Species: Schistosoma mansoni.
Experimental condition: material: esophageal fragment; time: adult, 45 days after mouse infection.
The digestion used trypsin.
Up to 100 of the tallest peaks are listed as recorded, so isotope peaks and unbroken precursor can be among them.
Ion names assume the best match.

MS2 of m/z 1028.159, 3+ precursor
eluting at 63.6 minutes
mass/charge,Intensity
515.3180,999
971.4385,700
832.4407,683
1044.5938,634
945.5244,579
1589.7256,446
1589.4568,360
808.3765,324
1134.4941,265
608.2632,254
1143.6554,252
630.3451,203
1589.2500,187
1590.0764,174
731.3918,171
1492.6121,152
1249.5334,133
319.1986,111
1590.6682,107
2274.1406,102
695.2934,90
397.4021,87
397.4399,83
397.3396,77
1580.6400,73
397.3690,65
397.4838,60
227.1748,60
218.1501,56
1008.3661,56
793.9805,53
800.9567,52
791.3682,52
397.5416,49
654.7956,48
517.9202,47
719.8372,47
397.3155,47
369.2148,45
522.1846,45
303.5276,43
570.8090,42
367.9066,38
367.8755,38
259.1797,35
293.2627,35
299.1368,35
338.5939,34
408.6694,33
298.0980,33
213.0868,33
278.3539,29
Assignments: y2 218.1501, y3 319.1986, y5 515.3180, y6 630.3451, y7 731.3918, y8 832.4407, y9 945.5244, y10 1044.5938, y11 1143.6554, b2 298.0980, b6 608.2632, b7 695.2934, b8 808.3765, b9 971.4385, b10 1134.4941, b11 1249.5334, b13 1492.6121, int(DP) 213.0868, int(PVTA) 369.2148, int(YDNE) 522.1846
Possible peptides:
#1 HC[Carbamidomethyl]GGPVSLYYDNESSC[Carbamidomethyl]LVVLTTDPVTAK: almost certain, 99%
PTMs: carbamidomethylation on C2 and carbamidomethylation on C16 | Molecular formula: C133H208N34O46S2 | Share of listed intensity explained: 68% | Bonds covered: 17 of 27 | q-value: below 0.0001 | Protein: Fragile X related 2, frx2 (A0A3Q0KCP9) | Taxon: Schistosoma mansoni | Precursor neutral mass: 3081.455 Da